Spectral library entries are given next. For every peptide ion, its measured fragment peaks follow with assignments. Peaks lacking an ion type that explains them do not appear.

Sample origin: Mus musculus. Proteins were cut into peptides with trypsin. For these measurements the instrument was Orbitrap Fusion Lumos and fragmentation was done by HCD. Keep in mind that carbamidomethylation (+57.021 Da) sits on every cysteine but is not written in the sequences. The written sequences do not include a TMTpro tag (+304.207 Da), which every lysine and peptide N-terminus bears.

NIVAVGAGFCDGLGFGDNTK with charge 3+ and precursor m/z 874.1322
120.081 28 Imm-F
177.102 12 GF-CO internal
205.097 7 GF internal
228.135 5 AVG internal
276.065 10 CD internal
305.215 10 tag ion
320.124 3 FGD internal
333.086 20 CDG internal
419.258 23 b1
423.134 4 FCD internal
446.170 3 CDGL internal
451.320 42 y1
480.154 5 GFCD internal
504.347 11 a2
532.342 42 b2
534.357 4 y2-H2O
552.368 21 y2
603.415 4 a3
631.410 61 b3
649.385 5 y3-NH3
666.411 26 y3
674.454 3 a4
702.448 100 b4
773.523 6 a5
781.437 11 y4
801.516 58 b5
820.448 4 y5-H2O
821.434 6 y5-NH3
838.460 49 y5
858.538 23 b6
929.575 24 b7
985.528 11 y6
986.605 23 b8
1024.538 4 y7-H2O
1025.531 6 y7-NH3
1042.550 36 y7
1105.669 5 a9
1133.668 11 b9
Posterior probability: 0.99

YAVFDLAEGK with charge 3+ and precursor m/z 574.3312
102.055 2 Imm-E
120.081 24 Imm-F
136.075 2 Imm-Y
157.133 2 LA-CO internal
173.092 5 AE-CO internal
185.128 2 LA internal
201.087 6 AE internal
201.123 5 DL-CO internal
226.164 4 y1++
229.119 4 DL internal
235.108 2 FD-CO internal
247.144 2 VF internal
254.674 3 y2++
263.103 27 FD internal
305.214 8 tag ion
310.190 3 y3-H2O++
362.171 7 VFD internal
440.283 2 a1
451.320 17 y1
468.278 14 b1
508.342 65 y2
511.320 2 a2
539.315 43 b2
610.388 4 a3
619.373 8 y3-H2O
637.384 43 y3
638.384 77 b3
708.422 21 y4
785.451 9 b4
900.479 100 b5
936.532 1 y6
1013.566 5 b6
1084.605 2 b7
Posterior probability: 0.99

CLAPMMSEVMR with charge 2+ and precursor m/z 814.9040
104.053 6 Imm-M
158.093 8 y1-NH3
175.119 47 y1
201.106 6 PM-CO internal
229.101 13 PM internal
289.134 15 y2-NH3
305.215 16 tag ion
306.159 9 y2
360.141 12 PMM internal
388.202 5 y3-NH3
405.228 36 y3
437.251 18 a1
465.246 61 b1
534.272 6 y4
550.336 17 a2
576.217 18 PMMSE internal
578.330 49 b2
621.304 7 y5
621.373 11 a3
649.367 100 b3
675.285 16 PMMSEV internal
752.343 10 y6
805.895 7 precursor-H2O++
877.460 31 b5
883.384 8 y7
963.410 21 y8-NH3
980.437 97 y8
1008.504 8 b6
1034.444 6 y9-NH3
1051.475 50 y9
1095.539 6 b7
1164.559 47 y10
1224.577 18 b8
1323.648 7 b9
Posterior probability: 0.99

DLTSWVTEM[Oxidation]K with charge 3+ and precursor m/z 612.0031
159.092 100 Imm-W
201.124 7 VT internal
203.103 10 TE-CO internal
231.098 10 TE internal
267.683 15 y2-CH4SO++
299.682 13 y2++
305.215 16 tag ion
420.241 20 b1
451.320 79 y1
533.325 13 b2
534.358 45 y2-CH4SO
598.356 43 y2
616.362 7 b3-H2O
634.374 37 b3
663.399 18 y3-CH4SO
693.411 6 a4
703.396 56 b4-H2O
721.406 93 b4
727.399 19 y3
764.447 38 y4-CH4SO
828.448 32 y4
879.491 20 a5
889.475 28 b5-H2O
907.486 40 b5
1006.558 12 b6
Posterior probability: 0.99

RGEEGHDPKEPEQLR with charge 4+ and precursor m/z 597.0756
110.071 4 Imm-H
175.119 26 y1
355.161 4 PEQ internal
388.715 12 b4++
416.262 8 y3
485.755 6 b6++
534.754 7 b7-NH3++
543.269 100 b7++
581.981 14 b10+++
592.821 11 precursor-NH3++++
593.071 14 precursor-NH3++++ 13C
642.358 28 y5
650.882 93 y8++
657.346 5 b12+++
659.408 4 PKE internal
700.033 5 b13+++
708.398 4 y9++
708.896 4 y9++ 13C
771.401 6 y6
1085.531 18 b7
Posterior probability: 0.99